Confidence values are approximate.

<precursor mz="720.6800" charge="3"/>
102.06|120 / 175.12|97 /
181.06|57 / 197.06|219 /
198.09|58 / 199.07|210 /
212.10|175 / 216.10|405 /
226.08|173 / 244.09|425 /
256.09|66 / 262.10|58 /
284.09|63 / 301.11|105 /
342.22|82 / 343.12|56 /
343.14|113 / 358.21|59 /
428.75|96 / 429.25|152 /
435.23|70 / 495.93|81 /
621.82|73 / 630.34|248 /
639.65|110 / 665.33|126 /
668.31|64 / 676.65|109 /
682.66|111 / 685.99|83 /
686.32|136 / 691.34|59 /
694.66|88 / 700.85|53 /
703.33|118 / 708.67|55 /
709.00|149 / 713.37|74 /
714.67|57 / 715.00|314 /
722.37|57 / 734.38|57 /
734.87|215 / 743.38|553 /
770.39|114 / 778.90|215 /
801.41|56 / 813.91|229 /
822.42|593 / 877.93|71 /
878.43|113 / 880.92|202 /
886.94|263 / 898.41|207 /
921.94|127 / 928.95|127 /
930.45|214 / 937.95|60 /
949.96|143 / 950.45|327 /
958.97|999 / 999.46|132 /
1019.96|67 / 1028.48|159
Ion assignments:
175.12	y1 +R
435.23	y3 +PY
630.34	y10²⁺
743.38	y12²⁺ +PE
778.90	y13²⁺ +A
822.42	y14²⁺ +S
886.94	y15²⁺ +E
930.45	y16²⁺ +S
958.97	y17²⁺ +G
639.65	y17³⁺
682.66	y18³⁺ +E
244.09	b2 +NE
301.11	b3 +G
621.82	y10-NH3²⁺
734.38	y12-H2O²⁺
734.87	y12-NH3²⁺
770.39	y13-NH3²⁺
813.91	y14-NH3²⁺
877.93	y15-H2O²⁺
878.43	y15-NH3²⁺
921.94	y16-NH3²⁺
949.96	y17-H2O²⁺
950.45	y17-NH3²⁺
226.08	b2-H2O
284.09	b3-NH3
216.10	a2
714.67	p-H2O³⁺
715.00	p-NH3³⁺
102.06	Imm-E
Leading candidate: NEGSESAPEGQAQQRRPYR (confidence 90%)
Mods: none
Molecular formula: C87H138N32O33
Theoretical neutral mass: 2159.0104 Da
Precursor error: +3.6 ppm
Share of listed intensity explained: 64%
Source protein: Y-box-binding protein 1 (YBX1, P67809)
Precursor neutral mass: 2159.018 Da

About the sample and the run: The sample comes from Homo sapiens. Sample conditions: strain: HEK293; material: cells; extract: total proteome; method: SILAC labelling; fraction: 08. Protein cleavage by trypsin. The method of fragmentation was HCD.